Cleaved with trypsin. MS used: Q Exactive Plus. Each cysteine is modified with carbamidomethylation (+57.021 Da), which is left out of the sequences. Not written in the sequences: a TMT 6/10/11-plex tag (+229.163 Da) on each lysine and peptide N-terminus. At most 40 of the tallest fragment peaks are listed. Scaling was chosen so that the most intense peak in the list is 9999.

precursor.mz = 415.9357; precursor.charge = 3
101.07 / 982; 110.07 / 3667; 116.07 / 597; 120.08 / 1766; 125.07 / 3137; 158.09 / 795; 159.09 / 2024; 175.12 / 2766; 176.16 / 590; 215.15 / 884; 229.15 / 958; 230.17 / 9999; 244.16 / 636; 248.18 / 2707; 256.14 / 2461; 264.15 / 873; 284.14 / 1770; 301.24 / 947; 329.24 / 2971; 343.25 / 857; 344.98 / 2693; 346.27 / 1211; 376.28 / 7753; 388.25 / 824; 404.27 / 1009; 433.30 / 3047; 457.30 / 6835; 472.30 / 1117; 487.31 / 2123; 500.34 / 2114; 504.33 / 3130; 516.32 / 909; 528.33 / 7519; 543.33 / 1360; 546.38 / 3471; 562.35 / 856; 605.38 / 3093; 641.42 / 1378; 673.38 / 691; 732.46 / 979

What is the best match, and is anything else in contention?
VQALTQK
Confidence: 99%

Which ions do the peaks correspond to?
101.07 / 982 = immonium Q; 110.07 / 3667 = none; 116.07 / 597 = none; 120.08 / 1766 = none; 125.07 / 3137 = none; 158.09 / 795 = none; 159.09 / 2024 = none; 175.12 / 2766 = none; 176.16 / 590 = none; 215.15 / 884 = none; 229.15 / 958 = none; 230.17 / 9999 = cleaved tag; 244.16 / 636 = y2-NH3²⁺; 248.18 / 2707 = none; 256.14 / 2461 = none; 264.15 / 873 = none; 284.14 / 1770 = none; 301.24 / 947 = a1; 329.24 / 2971 = b1; 343.25 / 857 = none; 344.98 / 2693 = none; 346.27 / 1211 = none; 376.28 / 7753 = y1; 388.25 / 824 = none; 404.27 / 1009 = none; 433.30 / 3047 = none; 457.30 / 6835 = b2; 472.30 / 1117 = none; 487.31 / 2123 = y2-NH3; 500.34 / 2114 = a3; 504.33 / 3130 = y2; 516.32 / 909 = none; 528.33 / 7519 = b3; 543.33 / 1360 = none; 546.38 / 3471 = none; 562.35 / 856 = none; 605.38 / 3093 = y3; 641.42 / 1378 = b4; 673.38 / 691 = none; 732.46 / 979 = none